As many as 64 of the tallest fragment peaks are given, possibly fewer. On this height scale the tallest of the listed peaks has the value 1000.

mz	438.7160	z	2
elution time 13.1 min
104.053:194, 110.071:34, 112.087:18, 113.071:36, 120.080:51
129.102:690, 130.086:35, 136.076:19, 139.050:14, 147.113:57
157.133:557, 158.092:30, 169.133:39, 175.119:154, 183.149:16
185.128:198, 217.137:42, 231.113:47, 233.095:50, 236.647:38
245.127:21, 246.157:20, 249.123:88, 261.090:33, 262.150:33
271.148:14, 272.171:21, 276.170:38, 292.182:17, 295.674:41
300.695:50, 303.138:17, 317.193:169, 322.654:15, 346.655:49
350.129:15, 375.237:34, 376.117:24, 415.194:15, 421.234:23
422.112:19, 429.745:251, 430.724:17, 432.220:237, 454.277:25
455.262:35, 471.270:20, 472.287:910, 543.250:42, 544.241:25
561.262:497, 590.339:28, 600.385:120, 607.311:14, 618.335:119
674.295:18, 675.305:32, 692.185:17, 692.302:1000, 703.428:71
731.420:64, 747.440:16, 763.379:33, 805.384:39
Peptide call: ALMEDAAR
Chance of being right: 0.99
Mods: none; Elemental formula: C35H61N11O13S; Calculated mass: 875.4171 Da; Error: +0.4 ppm; Share of listed intensity explained: 50%; Bonds covered: 7 of 7; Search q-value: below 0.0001; Protein's organism: Akkermansia muciniphila; Precursor neutral mass: 875.417 Da; Residues whose order the peaks leave open: none
Interpreted peaks:
104.053 imm. M
112.087 imm. R-NH3
157.133 a2
158.092 y1-NH3
175.119 y1
185.128 b2
233.095 int(ME-CO)
246.157 y2
261.090 int(ME)
317.193 y3
346.655 y6++
376.117 int(MED)
415.194 y4-NH3
432.220 y4
543.250 y5-H2O
544.241 y5-NH3
561.262 y5
674.295 y6-H2O
692.302 y6
805.384 y7

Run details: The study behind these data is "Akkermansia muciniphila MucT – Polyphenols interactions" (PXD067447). Sampled organism(s): Akkermansia muciniphila ATCC BAA-835. Sample conditions: strain: MucT (ATCC BAA-835); material: cells; medium: basal medium; treatment: vehicle control; time: 21 h. Proteins were cut into peptides with trypsin. Data were collected with HCD fragmentation on Orbitrap Exploris 480.